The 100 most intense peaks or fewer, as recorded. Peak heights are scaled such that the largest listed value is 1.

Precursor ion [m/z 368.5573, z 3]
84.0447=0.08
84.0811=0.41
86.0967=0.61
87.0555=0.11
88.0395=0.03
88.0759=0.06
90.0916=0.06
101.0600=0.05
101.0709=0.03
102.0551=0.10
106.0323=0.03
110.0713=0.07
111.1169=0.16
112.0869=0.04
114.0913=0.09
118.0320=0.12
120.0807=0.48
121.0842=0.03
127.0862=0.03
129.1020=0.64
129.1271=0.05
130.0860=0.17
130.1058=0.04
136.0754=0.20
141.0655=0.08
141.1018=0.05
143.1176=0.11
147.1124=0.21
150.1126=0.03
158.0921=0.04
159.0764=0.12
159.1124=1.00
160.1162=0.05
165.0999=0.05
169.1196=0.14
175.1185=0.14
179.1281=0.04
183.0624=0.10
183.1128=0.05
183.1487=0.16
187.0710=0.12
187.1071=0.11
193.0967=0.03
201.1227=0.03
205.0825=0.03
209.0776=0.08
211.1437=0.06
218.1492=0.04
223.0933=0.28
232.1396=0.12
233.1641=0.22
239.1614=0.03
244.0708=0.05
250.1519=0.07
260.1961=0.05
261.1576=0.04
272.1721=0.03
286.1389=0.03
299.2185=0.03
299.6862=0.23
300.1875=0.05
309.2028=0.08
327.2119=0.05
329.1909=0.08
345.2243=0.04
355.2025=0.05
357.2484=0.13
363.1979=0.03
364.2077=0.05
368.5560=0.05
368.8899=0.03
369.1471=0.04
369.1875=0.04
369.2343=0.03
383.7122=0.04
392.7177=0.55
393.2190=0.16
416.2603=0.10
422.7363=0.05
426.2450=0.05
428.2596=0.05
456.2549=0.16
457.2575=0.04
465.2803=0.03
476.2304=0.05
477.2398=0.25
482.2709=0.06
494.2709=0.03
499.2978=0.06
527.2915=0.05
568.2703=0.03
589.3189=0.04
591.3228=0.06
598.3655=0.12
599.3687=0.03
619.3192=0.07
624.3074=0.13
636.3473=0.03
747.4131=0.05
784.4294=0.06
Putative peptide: (cam)-RLEYKPIK
Reliability: tentative, 55%
Alternatives: nothing close
Measured neutral mass: 1102.650 Da
Peak annotations: [(129.10, "y1-H2O"), (86.10, "imm(L/I)"), (84.08, "imm(K-NH3)"), (147.11, "y1"), (136.08, "imm(Y)"), (130.09, "y1-NH3"), (456.25, "b3"), (357.25, "y3"), (102.06, "imm(E)"), (84.04, "imm(E-H2O)"), (309.20, "b2-H2O"), (619.32, "b4"), (591.32, "a4"), (368.56, "precursor 3+"), (747.41, "b5"), (428.26, "a3"), (260.20, "y2"), (327.21, "b2"), (422.74, "b6 2+"), (112.09, "imm(R-NH3)"), (457.26, "b3 13C"), (179.13, "y3 2+"), (130.11, "y1-H2O 13C"), (299.22, "a2"), (368.89, "precursor 3+ 13C")]

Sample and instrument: Sample details: material: liver. enzyme=trypsin. Fragmentation = HCD.